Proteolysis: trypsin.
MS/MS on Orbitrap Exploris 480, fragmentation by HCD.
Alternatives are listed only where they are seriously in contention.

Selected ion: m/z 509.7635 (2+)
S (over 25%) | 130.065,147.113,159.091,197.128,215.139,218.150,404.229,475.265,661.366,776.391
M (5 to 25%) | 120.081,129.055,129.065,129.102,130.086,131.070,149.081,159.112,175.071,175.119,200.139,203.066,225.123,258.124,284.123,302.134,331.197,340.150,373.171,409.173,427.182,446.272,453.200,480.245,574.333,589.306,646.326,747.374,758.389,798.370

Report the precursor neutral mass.
Mass (neutral) 1017.512 Da, computed as (m/z − 1.00728) × 2.

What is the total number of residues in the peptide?
The peptide is 9 residues long.

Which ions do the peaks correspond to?
147.11 y1; 218.15 y2; 404.23 y3; 475.27 y4; 574.33 y5; 661.37 y6; 776.39 y7; 129.10 y1-H2O; 130.09 y1-NH3; 200.14 y2-H2O; 758.39 y7-H2O; 225.12 b2-H2O; 340.15 b3-H2O; 427.18 b4-H2O; 215.14 a2; 175.07 internal-DS-CO; 203.07 internal-DS; 258.12 internal-AW; 284.12 internal-DSV-H2O; 302.13 internal-DSV; 373.17 internal-DSVA; 159.09 Imm-W

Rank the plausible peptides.
EIDSVAWAK (0.99)

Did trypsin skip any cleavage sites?
No missed sites.

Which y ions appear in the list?
y1, y2, y3, y4, y5, y6 and y7.